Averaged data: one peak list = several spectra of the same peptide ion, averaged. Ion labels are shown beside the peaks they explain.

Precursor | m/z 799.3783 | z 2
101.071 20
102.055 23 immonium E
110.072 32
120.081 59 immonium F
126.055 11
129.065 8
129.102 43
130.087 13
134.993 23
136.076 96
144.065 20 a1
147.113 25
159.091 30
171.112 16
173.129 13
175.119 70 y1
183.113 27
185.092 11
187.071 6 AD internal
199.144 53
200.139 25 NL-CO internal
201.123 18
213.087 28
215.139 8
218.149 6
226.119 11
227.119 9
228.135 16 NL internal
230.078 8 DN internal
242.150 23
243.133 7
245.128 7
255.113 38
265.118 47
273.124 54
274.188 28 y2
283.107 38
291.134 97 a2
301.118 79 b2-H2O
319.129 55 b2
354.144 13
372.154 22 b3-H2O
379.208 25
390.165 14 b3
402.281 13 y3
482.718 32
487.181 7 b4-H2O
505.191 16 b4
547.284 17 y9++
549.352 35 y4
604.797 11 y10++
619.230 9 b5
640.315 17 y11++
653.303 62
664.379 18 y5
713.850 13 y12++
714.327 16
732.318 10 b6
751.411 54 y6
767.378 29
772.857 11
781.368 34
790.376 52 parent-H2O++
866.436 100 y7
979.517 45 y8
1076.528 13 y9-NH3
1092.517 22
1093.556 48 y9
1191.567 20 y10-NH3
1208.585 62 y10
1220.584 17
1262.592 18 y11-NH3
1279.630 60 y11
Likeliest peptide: (ac)-EFADNLDSDFKVR
P(correct): 99%
Could also be: none
Modified residues: acetylation on the N-terminus | Formula: C70H104N18O25 | Matched intensity: 54% | Backbone bonds with an ion: 12 of 12 | Source protein: Small ribosomal subunit protein uS3 (rpsC, P0A7V3) | Residues whose order the peaks leave open: none

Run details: Sample origin: Escherichia coli. Precursors were fragmented using HCD.